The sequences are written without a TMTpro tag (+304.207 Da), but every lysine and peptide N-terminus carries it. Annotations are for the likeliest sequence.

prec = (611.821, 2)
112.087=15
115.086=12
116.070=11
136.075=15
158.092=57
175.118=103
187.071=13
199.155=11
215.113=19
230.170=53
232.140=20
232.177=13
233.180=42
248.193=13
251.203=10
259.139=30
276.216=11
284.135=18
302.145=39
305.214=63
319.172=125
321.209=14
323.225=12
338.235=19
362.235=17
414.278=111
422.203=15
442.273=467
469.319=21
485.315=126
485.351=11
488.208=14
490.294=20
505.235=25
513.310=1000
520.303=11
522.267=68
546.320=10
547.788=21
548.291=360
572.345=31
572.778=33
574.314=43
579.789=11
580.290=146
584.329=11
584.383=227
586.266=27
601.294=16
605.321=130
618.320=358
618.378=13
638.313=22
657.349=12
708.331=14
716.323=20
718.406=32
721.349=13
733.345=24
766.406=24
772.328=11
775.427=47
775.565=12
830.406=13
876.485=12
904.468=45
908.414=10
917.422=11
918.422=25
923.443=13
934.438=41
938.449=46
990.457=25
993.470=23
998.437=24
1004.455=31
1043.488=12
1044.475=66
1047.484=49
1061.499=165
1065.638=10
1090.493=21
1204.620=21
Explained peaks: [(175.118, "y1"), (232.140, "y2"), (319.172, "y3"), (505.235, "y5"), (618.320, "y6"), (733.345, "y7"), (362.235, "b1"), (490.294, "b2"), (605.321, "b3"), (718.406, "b4"), (775.427, "b5"), (904.468, "b6"), (158.092, "y1-17"), (215.113, "y2-17"), (302.145, "y3-17"), (488.208, "y5-17"), (601.294, "y6-17"), (716.323, "y7-17"), (422.203, "y8-18^2"), (112.087, "immonium R-17"), (305.214, "whole tag")]
Best candidate: GQDLGESGR (prob. 0.99)
Formula: C43[13C]7H84N14[15N]2O19
Share of listed intensity explained: 24%
Bond coverage: 8 of 8
Source protein: Nardilysin (Nrdc, Q8BHG1)
Peptide ends: one end was not made by the enzyme

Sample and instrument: In terms of species, the sample is from Mus musculus. Sample details: strain: C57BL/6J; genotype: wild type; mixed in run: ages 6, 15, 24 and 30 months. The peptides come from proteins digested with trypsin. Instrument of acquisition: Orbitrap Fusion Lumos.